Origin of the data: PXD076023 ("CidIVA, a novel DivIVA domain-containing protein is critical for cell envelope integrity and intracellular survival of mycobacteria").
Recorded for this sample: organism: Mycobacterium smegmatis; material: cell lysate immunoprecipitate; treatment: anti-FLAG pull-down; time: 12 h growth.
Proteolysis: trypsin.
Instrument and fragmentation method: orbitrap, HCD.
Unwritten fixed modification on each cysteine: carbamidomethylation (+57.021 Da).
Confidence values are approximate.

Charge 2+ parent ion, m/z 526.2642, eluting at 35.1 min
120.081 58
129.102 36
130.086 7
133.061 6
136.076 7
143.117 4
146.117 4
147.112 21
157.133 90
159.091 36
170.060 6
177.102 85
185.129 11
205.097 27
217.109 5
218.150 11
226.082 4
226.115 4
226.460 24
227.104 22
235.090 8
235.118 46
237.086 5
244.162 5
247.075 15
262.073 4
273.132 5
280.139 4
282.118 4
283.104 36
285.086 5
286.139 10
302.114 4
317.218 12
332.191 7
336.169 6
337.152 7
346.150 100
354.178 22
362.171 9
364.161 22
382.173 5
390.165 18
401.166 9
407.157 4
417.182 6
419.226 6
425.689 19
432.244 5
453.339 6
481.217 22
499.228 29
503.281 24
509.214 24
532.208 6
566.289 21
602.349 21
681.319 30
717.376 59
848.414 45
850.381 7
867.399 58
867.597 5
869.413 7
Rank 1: AIWDFSGQK, 99%
Modified residues: none
Chemical formula: C49H70N12O14
Precursor error: +0.4 ppm
Matched intensity: 33%
Measured neutral mass: 1050.514 Da
Order not shown by the fragments: A1-I2, G7-Q8
Peaks accounted for: 120.081 [imm(F)]; 129.102 [y1-H2O]; 130.086 [y1-NH3]; 147.112 [y1]; 157.133 [a2]; 159.091 [imm(W)]; 185.129 [b2]; 332.191 [y3]; 407.157 [int DFSG]; 419.226 [y4]; 425.689 [y7-NH3^2]; 566.289 [y5]; 681.319 [y6]; 850.381 [y7-NH3]; 867.399 [y7]